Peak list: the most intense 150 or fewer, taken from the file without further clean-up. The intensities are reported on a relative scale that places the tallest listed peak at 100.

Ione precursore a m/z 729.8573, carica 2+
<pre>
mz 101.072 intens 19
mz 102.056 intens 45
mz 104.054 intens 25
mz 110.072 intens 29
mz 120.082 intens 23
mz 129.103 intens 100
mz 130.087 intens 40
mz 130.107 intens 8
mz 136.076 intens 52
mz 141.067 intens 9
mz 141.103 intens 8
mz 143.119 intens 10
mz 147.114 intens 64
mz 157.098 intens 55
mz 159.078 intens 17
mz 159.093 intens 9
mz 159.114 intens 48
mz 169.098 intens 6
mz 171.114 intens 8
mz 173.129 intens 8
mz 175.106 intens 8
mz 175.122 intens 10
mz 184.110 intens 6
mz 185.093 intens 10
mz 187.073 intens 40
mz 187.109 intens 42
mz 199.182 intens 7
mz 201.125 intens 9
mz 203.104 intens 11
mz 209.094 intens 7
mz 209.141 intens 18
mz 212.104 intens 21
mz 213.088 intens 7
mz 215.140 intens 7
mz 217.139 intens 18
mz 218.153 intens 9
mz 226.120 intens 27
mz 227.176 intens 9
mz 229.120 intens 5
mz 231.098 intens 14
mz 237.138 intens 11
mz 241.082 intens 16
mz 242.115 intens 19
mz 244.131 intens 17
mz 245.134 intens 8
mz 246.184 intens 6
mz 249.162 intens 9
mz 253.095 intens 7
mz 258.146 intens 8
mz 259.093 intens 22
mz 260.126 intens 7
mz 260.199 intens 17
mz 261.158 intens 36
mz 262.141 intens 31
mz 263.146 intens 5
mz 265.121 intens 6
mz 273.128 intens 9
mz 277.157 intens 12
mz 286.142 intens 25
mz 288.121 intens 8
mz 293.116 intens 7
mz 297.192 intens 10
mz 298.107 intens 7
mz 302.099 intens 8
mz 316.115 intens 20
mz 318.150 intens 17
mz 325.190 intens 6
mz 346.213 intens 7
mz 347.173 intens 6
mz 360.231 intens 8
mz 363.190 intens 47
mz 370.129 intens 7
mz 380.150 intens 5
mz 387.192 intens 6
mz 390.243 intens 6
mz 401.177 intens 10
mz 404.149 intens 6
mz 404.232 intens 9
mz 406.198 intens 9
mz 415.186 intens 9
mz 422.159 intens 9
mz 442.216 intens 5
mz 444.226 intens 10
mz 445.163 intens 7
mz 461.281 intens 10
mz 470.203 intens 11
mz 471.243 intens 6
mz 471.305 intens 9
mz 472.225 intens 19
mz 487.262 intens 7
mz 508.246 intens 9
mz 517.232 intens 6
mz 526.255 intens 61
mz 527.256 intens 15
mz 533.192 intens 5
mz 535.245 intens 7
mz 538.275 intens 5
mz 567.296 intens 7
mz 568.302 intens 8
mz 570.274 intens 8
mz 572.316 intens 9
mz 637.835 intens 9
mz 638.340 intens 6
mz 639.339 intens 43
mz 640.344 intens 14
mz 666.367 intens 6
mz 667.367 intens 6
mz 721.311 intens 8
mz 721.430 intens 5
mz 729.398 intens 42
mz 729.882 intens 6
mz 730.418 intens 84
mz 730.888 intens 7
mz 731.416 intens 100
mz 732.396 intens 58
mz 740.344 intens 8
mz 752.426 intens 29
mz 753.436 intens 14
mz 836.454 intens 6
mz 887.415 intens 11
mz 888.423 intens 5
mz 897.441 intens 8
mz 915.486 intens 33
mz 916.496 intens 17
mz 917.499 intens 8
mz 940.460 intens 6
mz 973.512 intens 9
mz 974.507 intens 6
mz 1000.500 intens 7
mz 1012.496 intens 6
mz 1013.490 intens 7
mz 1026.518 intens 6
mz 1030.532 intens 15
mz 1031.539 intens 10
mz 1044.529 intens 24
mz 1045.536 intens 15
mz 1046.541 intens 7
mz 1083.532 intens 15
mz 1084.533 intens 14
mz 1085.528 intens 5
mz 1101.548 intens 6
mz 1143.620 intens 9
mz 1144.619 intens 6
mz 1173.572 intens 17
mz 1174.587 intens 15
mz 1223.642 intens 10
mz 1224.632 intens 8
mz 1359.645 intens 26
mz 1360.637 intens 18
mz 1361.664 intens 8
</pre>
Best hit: VGEEEYLLYTDK, firm, 99%
Modified residues: none | Elemental formula: C66H99N13O24 | Theoretical neutral mass: 1457.6926 Da | Precursor mass error: +5.1 ppm | Share of listed intensity explained: 39% | Backbone bonds with an ion: 11 of 11 | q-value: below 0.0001 | Protein: 10 kDa heat shock protein, mitochondrial (CAALFM_C114090WA, A0A1D8PFU8) | Location: 86-97 | Protein's organism: Candida albicans | Residues whose order the peaks leave open: none
Peak labels: 102.06 (imm. E); 129.10 (a2); 130.09 (y1-NH3); 130.11 (a2 isotope); 136.08 (imm. Y); 147.11 (y1); 157.10 (b2); 244.13 (y2-H2O); 258.15 (a3); 262.14 (y2); 263.15 (y2 isotope); 286.14 (b3); 298.11 (internal GEE-H2O); 316.12 (internal GEE); 363.19 (y3); 380.15 (internal YTD); 387.19 (a4); 390.24 (internal YLL); 404.15 (internal EEY-H2O); 406.20 (internal EYL); 415.19 (b4); 422.16 (internal EEY); 445.16 (internal GEEE); 508.25 (y4-H2O); 526.26 (y4); 527.26 (y4 isotope); 535.25 (internal EEYL); 639.34 (y5); 640.34 (y5 isotope); 752.43 (y6); 753.44 (y6 isotope); 915.49 (y7); 916.50 (y7 isotope); 917.50 (y7 2nd isotope); 1026.52 (y8-H2O); 1044.53 (y8); 1045.54 (y8 isotope); 1046.54 (y8 2nd isotope); 1173.57 (y9); 1359.65 (y11); 1360.64 (y11 isotope)

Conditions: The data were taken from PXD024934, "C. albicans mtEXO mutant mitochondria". Sample species: Candida albicans. Isolated mitochondria; filter-aided sample preparation with trypsin digestion on 30 kDa spin filters; LC-MS/MS on an LTQ Orbitrap Elite. Recorded for this sample: material: isolated mitochondria; extract: FASP trypsin digest. Protease used: trypsin. The fragmentation method was HCD, and the measurements were made on LTQ Orbitrap Elite.